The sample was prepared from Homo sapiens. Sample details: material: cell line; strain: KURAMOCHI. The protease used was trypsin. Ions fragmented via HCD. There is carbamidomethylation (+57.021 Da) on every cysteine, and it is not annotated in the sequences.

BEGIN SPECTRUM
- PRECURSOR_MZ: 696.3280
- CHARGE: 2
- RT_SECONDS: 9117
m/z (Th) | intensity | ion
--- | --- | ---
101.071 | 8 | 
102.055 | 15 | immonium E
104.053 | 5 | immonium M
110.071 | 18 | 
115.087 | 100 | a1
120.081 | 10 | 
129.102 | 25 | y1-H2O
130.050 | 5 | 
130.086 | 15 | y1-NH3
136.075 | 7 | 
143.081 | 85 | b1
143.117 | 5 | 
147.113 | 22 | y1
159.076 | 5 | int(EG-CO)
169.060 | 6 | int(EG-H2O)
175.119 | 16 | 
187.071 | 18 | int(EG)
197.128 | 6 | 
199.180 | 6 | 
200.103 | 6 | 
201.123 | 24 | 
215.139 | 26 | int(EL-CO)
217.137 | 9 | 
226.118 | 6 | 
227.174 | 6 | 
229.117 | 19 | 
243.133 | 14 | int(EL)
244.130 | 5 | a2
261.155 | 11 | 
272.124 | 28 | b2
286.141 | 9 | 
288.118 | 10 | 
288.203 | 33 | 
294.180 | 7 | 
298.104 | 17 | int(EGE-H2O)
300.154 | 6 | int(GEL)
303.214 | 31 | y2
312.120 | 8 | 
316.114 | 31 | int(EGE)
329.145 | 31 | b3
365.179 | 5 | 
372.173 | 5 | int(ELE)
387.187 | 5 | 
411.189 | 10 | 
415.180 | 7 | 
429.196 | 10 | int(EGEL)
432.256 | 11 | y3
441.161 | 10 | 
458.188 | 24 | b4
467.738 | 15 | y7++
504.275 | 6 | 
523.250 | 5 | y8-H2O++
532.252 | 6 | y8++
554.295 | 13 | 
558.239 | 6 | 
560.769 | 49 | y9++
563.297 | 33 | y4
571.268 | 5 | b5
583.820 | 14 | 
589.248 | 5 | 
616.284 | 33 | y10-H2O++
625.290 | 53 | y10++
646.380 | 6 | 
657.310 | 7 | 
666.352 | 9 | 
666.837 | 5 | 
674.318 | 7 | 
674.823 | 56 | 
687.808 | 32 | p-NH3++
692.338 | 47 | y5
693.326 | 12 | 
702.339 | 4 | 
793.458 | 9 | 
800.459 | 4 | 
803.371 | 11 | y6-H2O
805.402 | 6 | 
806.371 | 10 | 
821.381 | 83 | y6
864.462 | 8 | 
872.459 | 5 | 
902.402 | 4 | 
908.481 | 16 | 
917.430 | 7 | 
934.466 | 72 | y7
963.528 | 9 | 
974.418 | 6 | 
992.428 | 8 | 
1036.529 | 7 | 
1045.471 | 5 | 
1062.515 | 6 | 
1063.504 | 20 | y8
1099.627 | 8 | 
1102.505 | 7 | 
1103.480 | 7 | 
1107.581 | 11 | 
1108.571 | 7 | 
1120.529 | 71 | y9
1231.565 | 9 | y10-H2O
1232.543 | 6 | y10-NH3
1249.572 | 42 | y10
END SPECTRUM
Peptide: [Carbamyl]-VEGELEEMERK (0.99)
Mods: carbamylation on the N-terminus; Formula: C56H94N16O23S; Bond coverage: 10 of 10; Precursor neutral mass: 1390.641 Da; Order not shown by the fragments: none